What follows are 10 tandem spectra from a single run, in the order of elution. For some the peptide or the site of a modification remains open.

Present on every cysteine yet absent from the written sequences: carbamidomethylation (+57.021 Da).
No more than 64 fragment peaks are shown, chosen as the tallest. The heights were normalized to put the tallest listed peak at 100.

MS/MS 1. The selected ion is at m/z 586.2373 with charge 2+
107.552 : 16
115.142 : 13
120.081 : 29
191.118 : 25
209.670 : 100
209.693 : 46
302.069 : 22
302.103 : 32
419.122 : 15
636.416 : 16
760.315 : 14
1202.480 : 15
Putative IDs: unidentified
Observed mass: 1170.460 Da

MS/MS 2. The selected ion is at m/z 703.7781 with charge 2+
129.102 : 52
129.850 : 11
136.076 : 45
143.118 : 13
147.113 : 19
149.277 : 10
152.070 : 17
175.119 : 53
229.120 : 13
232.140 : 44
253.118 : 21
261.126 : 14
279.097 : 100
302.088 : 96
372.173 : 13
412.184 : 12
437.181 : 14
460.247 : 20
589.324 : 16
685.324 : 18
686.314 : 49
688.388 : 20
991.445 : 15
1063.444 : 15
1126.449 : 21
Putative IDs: no reliable match
Observed mass: 1405.542 Da

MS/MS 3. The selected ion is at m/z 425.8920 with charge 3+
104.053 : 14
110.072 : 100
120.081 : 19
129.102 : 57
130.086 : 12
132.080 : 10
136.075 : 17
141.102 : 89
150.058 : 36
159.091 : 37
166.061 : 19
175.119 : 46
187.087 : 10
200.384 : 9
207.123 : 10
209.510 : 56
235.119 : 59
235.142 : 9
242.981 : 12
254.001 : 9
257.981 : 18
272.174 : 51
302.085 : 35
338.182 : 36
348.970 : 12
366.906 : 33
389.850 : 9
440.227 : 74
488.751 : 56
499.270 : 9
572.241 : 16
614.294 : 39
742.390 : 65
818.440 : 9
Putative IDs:
* IWPHKFEYR | probable
Molecular formula: C63H86N16O13 | Intensity explained: 56% | Observed mass: 1274.654 Da
Identified fragments: Imm-H 110.072 | y6 2+ 440.227 | y5 742.390 | internal PH 235.119 | y7 2+ 488.751 | a2 272.174 | y1 175.119 | y4 614.294 | Imm-W 159.091 | y2 338.182 | Imm-F 120.081 | Imm-Y 136.075 | internal PH-CO 207.123

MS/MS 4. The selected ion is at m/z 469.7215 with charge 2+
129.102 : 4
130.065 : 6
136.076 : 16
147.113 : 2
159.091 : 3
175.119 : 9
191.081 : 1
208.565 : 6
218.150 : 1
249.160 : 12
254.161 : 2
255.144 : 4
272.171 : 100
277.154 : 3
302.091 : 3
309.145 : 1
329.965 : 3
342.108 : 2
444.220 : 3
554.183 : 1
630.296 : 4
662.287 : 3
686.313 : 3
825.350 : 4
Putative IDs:
* IGSYDMPR | outside chance
Observed mass: 937.428 Da
Identified fragments: y2 272.171 | Imm-Y 136.076 | y1 175.119 | y2-NH3 255.144 | y7 825.350 | y2-H2O 254.161

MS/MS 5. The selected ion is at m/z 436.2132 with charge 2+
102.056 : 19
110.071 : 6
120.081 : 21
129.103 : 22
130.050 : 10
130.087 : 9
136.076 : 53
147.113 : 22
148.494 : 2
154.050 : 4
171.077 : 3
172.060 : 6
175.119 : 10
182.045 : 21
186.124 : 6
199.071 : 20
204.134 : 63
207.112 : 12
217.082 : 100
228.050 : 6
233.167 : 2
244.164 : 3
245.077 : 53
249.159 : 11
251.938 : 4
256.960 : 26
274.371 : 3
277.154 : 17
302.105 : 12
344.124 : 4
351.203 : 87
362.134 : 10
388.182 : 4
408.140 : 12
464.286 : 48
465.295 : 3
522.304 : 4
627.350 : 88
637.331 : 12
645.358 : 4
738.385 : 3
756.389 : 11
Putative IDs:
* DEFYLGK | uncertain
* DEYFLGK | outside chance
These differ by one swap of neighbours.
Observed mass: 870.412 Da
Identified fragments for the leading candidate: a2 217.082 | y5 627.350 | y2 204.134 | b2 245.077 | Imm-Y 136.076 | y1-H2O 129.103 | y1 147.113 | Imm-F 120.081 | Imm-E 102.056 | internal YL 277.154 | internal YL-CO 249.159 | y6 756.389 | y1-NH3 130.087 | y2-H2O 186.124 | y6-H2O 738.385

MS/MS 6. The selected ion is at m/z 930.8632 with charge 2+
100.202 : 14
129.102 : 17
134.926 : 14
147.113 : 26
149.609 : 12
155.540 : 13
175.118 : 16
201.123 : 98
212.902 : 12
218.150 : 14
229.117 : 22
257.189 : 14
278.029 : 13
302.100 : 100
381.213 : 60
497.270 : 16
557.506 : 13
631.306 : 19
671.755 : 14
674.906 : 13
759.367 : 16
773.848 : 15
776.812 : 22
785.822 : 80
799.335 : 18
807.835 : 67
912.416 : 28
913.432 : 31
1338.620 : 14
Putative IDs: no confident match
Observed mass: 1859.712 Da

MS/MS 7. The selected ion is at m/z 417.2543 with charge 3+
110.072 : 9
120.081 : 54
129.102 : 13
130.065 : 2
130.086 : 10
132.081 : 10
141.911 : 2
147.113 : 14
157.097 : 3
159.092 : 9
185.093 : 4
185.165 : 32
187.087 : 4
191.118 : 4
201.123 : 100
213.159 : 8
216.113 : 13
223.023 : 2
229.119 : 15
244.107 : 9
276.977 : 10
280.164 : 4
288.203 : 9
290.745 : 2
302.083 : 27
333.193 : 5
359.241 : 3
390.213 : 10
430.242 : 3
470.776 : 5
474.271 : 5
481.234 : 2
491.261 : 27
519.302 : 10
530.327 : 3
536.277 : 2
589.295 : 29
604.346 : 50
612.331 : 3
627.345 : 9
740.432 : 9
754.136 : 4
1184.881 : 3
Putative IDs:
* VLPSIIHETLK | probable
Molecular formula: C58H100N14O16 | Intensity explained: 22% | Observed mass: 1248.741 Da
Identified fragments: a2 185.165 | y1 147.113 | y1-H2O 129.102 | y1-NH3 130.086 | y9 2+ 519.302 | y6 740.432 | y5 627.345 | Imm-H 110.072 | b2 213.159 | y8 2+ 470.776

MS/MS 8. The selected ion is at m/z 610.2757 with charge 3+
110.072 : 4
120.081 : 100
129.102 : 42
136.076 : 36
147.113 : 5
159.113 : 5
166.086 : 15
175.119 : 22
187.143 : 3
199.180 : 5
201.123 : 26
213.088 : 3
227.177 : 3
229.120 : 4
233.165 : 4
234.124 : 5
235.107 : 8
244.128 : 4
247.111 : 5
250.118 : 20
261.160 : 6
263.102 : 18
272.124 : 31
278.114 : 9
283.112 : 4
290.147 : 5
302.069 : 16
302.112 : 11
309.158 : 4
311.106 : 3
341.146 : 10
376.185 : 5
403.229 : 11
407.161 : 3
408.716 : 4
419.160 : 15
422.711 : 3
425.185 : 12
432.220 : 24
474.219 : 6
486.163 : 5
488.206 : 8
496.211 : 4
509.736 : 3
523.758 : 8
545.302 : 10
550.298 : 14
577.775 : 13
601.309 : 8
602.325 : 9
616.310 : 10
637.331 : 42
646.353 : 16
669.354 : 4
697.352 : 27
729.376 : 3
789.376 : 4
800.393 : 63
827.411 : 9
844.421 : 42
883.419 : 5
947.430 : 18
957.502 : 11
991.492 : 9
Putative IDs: unidentified
Observed mass: 1827.805 Da
Several fragments fit a peptide of similar m/z: GDVM[Oxidation]YSFLDR (2+), giving y1 175.119 | b3 272.124 | y2 290.147 | y3 403.229 | b4 419.160 | y4 550.298 | y5 637.331 | y6 800.393 | y7 947.430

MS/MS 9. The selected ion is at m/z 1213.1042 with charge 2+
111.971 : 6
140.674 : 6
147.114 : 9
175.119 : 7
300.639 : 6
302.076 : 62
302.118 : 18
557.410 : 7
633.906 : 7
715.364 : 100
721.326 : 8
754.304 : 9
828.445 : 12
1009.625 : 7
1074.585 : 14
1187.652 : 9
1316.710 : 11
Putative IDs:
* MVNFSSDAGTVEIFVIPEEAAAK | probable
Molecular formula: C108H169N25O36S | Intensity explained: 52% | Observed mass: 2424.194 Da
Identified fragments: y7 715.364 | y10 1074.585 | y8 828.445 | y12 1316.710 | y1 147.114 | y11 1187.652

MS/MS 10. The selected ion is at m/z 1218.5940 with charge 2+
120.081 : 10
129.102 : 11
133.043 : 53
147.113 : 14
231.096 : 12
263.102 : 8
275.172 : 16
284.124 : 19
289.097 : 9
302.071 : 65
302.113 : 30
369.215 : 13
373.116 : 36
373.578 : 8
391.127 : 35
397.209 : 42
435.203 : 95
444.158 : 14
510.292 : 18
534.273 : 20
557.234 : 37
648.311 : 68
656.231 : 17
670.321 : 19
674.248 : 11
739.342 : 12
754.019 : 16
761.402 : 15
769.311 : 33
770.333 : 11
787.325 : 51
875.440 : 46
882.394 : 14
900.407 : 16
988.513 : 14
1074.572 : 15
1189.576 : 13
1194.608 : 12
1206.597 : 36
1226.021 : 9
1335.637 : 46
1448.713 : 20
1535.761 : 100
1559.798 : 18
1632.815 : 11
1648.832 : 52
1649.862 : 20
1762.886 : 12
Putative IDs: unassigned
Observed mass: 2435.173 Da

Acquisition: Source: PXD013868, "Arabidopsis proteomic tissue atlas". The sample was sourced from Arabidopsis thaliana. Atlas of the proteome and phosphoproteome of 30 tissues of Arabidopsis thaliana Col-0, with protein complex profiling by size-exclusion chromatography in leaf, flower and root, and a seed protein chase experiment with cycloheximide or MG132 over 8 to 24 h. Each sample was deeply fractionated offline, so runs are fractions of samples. The sample: strain: Columbia-0; genotype: wild type. Protease used: trypsin. The instrument was Q Exactive HF, and the fragmentation method was HCD.